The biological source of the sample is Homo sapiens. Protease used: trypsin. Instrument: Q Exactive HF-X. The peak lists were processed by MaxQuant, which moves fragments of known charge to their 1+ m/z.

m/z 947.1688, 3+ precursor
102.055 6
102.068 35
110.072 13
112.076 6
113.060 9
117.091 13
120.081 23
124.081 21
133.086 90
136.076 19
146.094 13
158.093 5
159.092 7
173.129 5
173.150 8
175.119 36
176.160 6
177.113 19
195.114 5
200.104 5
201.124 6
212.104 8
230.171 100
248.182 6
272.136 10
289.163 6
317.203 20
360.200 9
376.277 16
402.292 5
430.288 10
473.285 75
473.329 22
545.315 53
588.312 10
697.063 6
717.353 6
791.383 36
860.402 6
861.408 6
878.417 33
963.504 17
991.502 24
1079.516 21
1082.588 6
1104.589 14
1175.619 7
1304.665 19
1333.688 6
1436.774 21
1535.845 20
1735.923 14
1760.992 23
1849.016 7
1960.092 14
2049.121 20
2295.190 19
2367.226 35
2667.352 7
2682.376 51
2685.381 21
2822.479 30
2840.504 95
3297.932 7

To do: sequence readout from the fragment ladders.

The precursor is at m/z 947.1688, its charge is 3+, and its neutral mass is 2838.485 Da.

y ladder, read from the C-terminal end, beginning with water plus a proton (19.018):
y1 175.119: +156.101 = R
y2 289.163: +114.044 = N
y3 360.200: +71.037 = A
y4 473.285: +113.085 = L/I
y5 588.312: +115.027 = D
y6 717.353: +129.041 = E
y? 1079.516: +362.163 = a gap that this step does not resolve
y? 1436.774: +357.258 = K(+229.16)
y? 1535.845: +99.071 = V
y? 1735.923: +200.078 = tentatively A + E, order unknown
y? 1849.016: +113.093 = L/I
y? 2049.121: +200.105 = tentatively L/I + S, or T + V, order unknown
y? 2295.190: +246.069 = tentatively D + M, order unknown
Step from the last y ion to MH+: 544.30 = tentatively E + W, after taking off the terminal +229.16, order unknown

Take a proton (1.007) as the start and read the b series from the N-terminus:
b1 317.203: +316.196 = S with the terminal +229.16
b2 430.288: +113.085 = L/I
b3 545.315: +115.027 = D
b5 791.383: +246.068 = tentatively D + M, order unknown
b6 878.417: +87.034 = S
b7 991.502: +113.085 = L/I
b8 1104.589: +113.087 = L/I
b9 1175.619: +71.030 = A
b10 1304.665: +129.046 = E
b12 1760.992: +456.327 = tentatively K(+229.16) + V, order unknown
b14 1960.092: +199.100 = tentatively A + Q, order unknown
b? 2367.226: +407.134 = a gap that this step does not resolve

b 1960.092 plus y 717.353 differs from the neutral mass plus two protons by 163.05 = Y

Together the steps give [TMT6plex]-SLD<246.068>SLLAEVK[TMT6plex]<199.100>YEDLANR, with each open stretch written as its mass. Leu and Ile weigh the same, so both are written L.

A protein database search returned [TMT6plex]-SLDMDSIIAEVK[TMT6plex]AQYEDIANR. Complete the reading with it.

The gap of 246.068 is MD, calculated 246.067.
The gap of 199.100 is AQ, calculated 199.096.
The whole peptide comes to 2838.484 Da, against 2838.485 measured.

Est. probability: 99%
Fragment ions: 230.171: cleaved tag, 473.285: y4, 545.315: b3, 175.119: y1, 791.383: b5, 2367.226: b17, 878.417: b6, 991.502: b7, 1760.992: b12, 1436.774: y10, 1079.516: y9, 2049.121: y16, 1535.845: y11, 317.203: b1, 2295.190: y18, 136.076: imm(Y), 1304.665: b10, 963.504: a7, 1960.092: b14, 1735.923: y13, 1104.589: b8, 272.136: y2-NH3, 588.312: y5, 430.288: b2, 360.200: y3, 1849.016: y14, 1175.619: b9, 717.353: y6, 861.408: b6-H2O isotope, 860.402: b6-H2O, 1082.588: y17++, 102.055: imm(E), 201.124: int(SI), 289.163: y2, 173.129: int(SI-CO), 402.292: a2, 158.093: y1-NH3, 200.104: int(AQ)